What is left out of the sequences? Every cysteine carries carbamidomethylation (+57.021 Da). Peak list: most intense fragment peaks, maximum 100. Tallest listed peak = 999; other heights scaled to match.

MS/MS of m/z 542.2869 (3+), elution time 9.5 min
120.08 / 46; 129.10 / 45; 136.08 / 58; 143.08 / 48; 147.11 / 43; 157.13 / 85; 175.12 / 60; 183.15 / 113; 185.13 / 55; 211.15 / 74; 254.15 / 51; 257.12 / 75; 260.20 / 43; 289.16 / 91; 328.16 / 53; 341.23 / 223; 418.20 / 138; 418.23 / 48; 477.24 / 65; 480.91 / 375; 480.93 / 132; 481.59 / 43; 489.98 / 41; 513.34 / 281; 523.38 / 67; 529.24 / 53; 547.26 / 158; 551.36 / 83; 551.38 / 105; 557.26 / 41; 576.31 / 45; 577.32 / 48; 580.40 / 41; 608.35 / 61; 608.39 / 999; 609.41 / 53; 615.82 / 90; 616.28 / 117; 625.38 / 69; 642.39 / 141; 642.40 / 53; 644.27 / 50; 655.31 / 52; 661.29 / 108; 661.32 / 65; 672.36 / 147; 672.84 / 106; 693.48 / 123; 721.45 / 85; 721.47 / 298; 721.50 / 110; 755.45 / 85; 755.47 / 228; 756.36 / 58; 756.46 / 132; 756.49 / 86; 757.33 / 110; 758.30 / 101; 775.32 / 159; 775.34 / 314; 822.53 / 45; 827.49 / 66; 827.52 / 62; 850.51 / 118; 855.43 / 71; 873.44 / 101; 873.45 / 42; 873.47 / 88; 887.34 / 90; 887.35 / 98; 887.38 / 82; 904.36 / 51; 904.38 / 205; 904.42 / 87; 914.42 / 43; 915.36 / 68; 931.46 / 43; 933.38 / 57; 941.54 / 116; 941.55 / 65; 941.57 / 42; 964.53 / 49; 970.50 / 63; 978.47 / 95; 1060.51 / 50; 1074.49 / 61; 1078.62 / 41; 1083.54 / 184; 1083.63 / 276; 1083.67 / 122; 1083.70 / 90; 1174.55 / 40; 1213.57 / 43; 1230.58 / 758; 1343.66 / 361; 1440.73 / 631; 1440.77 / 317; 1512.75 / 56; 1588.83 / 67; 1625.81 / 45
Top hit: RLAPLGLENNEENR - almost certain, 99%
Molecular formula: C67H113N23O24
Theoretical neutral mass: 1623.8329 Da
Mass error: +3.7 ppm
Bonds covered: 10 of 13
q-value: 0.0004
Stretches of unproven order: R1-A3, P4-L5
Labelled peaks: 175.12 -> y1 | 289.16 -> y2 | 418.20 -> y3 | 547.26 -> y4 | 661.29 -> y5 | 775.34 -> y6 | 904.38 -> y7 | 1074.49 -> y9 | 341.23 -> b3 | 551.36 -> b5 | 608.39 -> b6 | 721.47 -> b7 | 850.51 -> b8 | 1078.62 -> b10 | 529.24 -> y4-H2O | 644.27 -> y5-NH3 | 757.33 -> y6-H2O | 758.30 -> y6-NH3 | 887.35 -> y7-NH3 | 523.38 -> a5 | 693.48 -> a7
Probable co-eluting peptide: AANAIEPGVIK/2 at m/z 541.82, with 143.08 -> b2 | 260.20 -> y2 | 328.16 -> b4 | 513.34 -> y5 | 642.39 -> y6 | 755.47 -> y7

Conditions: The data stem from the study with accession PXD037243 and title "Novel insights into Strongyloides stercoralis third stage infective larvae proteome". In terms of species, the sample is from Strongyloides stercoralis. The study characterises the proteome of Strongyloides stercoralis infective third-stage larvae (iL3) cultured from the stool of an infected person. Identified proteins were annotated by GO and InterPro terms and screened for low homology and predicted B-cell epitopes to propose serodiagnostic candidates. There is no comparison between conditions. Experimental condition: material: infective third-stage larvae (iL3); time: 3 days agar plate culture; extract: RapiGest SF in TEAB lysate, tryptic digest. The proteins were cleaved with trypsin. MS used: TripleTOF 5600.